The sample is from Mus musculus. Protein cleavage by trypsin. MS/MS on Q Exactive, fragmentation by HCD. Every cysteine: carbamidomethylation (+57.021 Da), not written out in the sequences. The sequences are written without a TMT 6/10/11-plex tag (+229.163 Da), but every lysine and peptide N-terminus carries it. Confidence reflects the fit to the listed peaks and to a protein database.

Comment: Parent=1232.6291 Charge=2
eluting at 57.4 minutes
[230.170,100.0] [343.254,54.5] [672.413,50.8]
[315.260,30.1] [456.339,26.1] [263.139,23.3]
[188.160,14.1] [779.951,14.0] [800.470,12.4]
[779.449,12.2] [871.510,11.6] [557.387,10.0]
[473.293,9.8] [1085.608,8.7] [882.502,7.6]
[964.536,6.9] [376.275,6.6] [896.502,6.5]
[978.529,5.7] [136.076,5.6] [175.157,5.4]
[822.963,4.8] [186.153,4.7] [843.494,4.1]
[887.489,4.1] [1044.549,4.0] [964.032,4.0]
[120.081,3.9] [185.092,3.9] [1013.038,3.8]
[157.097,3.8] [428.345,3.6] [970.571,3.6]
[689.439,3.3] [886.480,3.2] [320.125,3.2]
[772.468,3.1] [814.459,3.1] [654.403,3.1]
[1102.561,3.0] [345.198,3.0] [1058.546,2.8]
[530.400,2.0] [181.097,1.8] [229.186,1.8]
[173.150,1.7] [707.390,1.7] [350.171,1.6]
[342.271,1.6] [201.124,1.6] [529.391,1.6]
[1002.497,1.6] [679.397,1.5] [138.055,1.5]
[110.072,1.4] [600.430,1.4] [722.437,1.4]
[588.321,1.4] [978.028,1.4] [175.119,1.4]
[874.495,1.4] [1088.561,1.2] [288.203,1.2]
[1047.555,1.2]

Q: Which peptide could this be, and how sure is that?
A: LLTDQAVDKDSFYCSPF, very strong, 99%

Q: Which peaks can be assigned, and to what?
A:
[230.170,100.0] [tag ion] [343.254,54.5] [b1] [672.413,50.8] [b4]
[315.260,30.1] [a1] [456.339,26.1] [b2] [263.139,23.3] [y2]
[188.160,14.1] [unassigned] [779.951,14.0] [b10(2+) M+1] [800.470,12.4] [b5]
[779.449,12.2] [b10(2+)] [871.510,11.6] [b6] [557.387,10.0] [b3]
[473.293,9.8] [int. DK] [1085.608,8.7] [b8] [882.502,7.6] [unassigned]
[964.536,6.9] [unassigned] [376.275,6.6] [unassigned] [896.502,6.5] [b12(2+)]
[978.529,5.7] [unassigned] [136.076,5.6] [immonium Y] [175.157,5.4] [unassigned]
[822.963,4.8] [b11(2+)] [186.153,4.7] [unassigned] [843.494,4.1] [unassigned]
[887.489,4.1] [b12-H2O(2+)] [1044.549,4.0] [unassigned] [964.032,4.0] [unassigned]
[120.081,3.9] [immonium F] [185.092,3.9] [int. SP] [1013.038,3.8] [unassigned]
[157.097,3.8] [int. SP-CO] [428.345,3.6] [a2] [970.571,3.6] [b7]
[689.439,3.3] [unassigned] [886.480,3.2] [unassigned] [320.125,3.2] [unassigned]
[772.468,3.1] [unassigned] [814.459,3.1] [unassigned] [654.403,3.1] [b4-H2O]
[1102.561,3.0] [unassigned] [345.198,3.0] [unassigned] [1058.546,2.8] [unassigned]
[530.400,2.0] [unassigned] [181.097,1.8] [unassigned] [229.186,1.8] [unassigned]
[173.150,1.7] [unassigned] [707.390,1.7] [int. KDSF] [350.171,1.6] [y3]
[342.271,1.6] [unassigned] [201.124,1.6] [unassigned] [529.391,1.6] [a3]
[1002.497,1.6] [unassigned] [679.397,1.5] [unassigned] [138.055,1.5] [unassigned]
[110.072,1.4] [unassigned] [600.430,1.4] [unassigned] [722.437,1.4] [unassigned]
[588.321,1.4] [int. DKD] [978.028,1.4] [b13(2+)] [175.119,1.4] [unassigned]
[874.495,1.4] [unassigned] [1088.561,1.2] [unassigned] [288.203,1.2] [unassigned]
[1047.555,1.2] [unassigned]

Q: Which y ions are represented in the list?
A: y2 and y3.